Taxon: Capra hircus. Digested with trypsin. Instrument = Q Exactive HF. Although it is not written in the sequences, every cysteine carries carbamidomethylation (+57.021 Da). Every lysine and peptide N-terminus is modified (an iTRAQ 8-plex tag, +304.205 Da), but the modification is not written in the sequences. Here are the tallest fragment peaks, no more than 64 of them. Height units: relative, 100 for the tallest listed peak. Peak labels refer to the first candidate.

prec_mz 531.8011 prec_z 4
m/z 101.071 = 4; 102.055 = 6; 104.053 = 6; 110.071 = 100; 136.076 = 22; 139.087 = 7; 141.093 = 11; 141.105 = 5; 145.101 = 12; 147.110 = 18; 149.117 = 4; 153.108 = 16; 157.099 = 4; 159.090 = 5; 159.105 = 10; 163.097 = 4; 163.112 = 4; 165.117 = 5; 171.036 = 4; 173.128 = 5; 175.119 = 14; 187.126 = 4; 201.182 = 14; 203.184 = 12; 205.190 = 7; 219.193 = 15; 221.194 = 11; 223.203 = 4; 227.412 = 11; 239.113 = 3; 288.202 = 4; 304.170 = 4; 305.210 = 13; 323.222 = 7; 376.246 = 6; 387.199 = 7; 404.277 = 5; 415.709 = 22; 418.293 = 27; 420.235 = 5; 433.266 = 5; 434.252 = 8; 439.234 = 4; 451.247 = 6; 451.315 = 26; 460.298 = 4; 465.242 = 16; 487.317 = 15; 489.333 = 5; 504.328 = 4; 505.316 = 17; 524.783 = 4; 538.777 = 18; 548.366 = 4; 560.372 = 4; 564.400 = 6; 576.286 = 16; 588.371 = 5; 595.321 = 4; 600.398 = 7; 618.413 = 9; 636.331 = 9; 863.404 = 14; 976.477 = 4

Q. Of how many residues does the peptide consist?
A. It contains 13 residues.

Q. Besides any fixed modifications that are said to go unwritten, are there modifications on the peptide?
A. No, there is none to report.

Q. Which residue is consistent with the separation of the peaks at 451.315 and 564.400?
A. The distance between the peaks is 113.085, which fits the residue mass of leucine or isoleucine (L/I), 113.084.

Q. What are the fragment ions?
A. 102.055 immonium E, 104.053 immonium M, 110.071 immonium H, 136.076 immonium Y, 305.210 intact tag, 387.199 b4++, 415.709 b5++, 434.252 b1, 451.315 y1, 465.242 b6++, 538.777 b7++, 564.400 y2, 595.321 b8++, 618.413 y3-NH3, 636.331 b3

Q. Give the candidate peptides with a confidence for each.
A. EAMHGVFLYHAIK - confident

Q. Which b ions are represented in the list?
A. b1, b3, b4, b5, b6, b7 and b8.